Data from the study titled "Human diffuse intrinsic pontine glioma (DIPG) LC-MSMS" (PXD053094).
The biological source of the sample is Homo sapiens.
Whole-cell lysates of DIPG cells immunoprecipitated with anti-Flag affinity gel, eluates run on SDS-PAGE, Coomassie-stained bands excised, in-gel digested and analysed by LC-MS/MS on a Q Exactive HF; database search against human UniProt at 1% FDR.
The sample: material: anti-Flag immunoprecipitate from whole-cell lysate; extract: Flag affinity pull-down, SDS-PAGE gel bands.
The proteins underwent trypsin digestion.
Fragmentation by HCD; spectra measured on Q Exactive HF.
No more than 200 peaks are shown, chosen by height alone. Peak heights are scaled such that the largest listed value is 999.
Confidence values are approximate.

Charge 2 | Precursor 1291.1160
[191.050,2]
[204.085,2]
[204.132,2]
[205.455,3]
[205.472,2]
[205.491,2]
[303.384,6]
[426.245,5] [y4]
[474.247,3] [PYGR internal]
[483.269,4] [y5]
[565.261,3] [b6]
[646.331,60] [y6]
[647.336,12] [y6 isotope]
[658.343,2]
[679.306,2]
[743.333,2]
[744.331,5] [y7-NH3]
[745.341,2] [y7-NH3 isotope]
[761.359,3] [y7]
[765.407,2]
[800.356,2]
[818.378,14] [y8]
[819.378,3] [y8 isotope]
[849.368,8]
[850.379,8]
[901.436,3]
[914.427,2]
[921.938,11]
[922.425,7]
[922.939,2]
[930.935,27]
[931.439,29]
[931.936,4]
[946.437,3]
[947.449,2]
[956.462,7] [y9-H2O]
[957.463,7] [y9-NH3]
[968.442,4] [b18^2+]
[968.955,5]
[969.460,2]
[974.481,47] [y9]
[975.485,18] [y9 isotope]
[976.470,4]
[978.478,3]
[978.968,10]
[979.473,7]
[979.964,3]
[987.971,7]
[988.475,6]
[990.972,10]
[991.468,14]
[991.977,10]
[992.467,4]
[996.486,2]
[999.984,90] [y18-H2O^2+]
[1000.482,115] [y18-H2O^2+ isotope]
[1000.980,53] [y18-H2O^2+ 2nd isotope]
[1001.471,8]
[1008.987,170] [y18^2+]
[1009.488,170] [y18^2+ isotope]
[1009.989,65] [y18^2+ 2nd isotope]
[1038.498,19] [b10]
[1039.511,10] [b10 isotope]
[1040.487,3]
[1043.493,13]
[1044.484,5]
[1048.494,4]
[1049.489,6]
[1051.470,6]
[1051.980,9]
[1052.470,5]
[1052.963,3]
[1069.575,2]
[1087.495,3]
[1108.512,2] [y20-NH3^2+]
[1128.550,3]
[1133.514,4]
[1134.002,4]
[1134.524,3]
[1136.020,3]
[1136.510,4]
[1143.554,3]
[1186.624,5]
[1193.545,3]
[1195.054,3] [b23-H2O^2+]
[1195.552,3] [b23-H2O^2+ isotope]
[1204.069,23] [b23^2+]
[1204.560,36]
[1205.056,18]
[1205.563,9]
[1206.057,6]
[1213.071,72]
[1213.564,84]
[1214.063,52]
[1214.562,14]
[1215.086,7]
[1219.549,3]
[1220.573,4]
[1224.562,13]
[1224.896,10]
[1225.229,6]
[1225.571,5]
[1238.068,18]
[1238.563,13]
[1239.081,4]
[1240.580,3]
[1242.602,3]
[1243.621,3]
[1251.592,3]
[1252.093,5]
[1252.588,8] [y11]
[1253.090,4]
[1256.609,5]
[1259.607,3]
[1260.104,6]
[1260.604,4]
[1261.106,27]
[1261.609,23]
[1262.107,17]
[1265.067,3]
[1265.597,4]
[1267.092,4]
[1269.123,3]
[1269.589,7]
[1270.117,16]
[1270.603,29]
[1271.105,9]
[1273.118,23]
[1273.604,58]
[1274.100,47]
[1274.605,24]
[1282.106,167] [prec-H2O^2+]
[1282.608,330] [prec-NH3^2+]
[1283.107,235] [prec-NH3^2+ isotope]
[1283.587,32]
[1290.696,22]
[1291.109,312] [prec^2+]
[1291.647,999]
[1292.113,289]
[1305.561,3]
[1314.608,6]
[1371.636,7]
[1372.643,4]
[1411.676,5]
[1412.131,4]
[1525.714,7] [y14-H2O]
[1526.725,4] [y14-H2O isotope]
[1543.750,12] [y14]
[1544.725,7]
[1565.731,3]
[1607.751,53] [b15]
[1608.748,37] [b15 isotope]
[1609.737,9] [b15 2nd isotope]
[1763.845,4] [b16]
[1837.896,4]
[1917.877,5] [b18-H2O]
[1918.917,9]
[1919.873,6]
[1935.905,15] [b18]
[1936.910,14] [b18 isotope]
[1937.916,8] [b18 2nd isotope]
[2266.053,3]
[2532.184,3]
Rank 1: GPPPTDPYGRPPPYDRGDYGPPGR - 90%
Formula: C116H165N33O35 | Monoisotopic mass: 2580.2146 Da | Matched intensity: 47% | Source protein: Cleavage and polyadenylation specificity factor subunit 6 (CPSF6, Q16630) | Protein positions: 377-400 | Stretches of unproven order: G1-D6, P7-R10, Y14-D15, P21-G23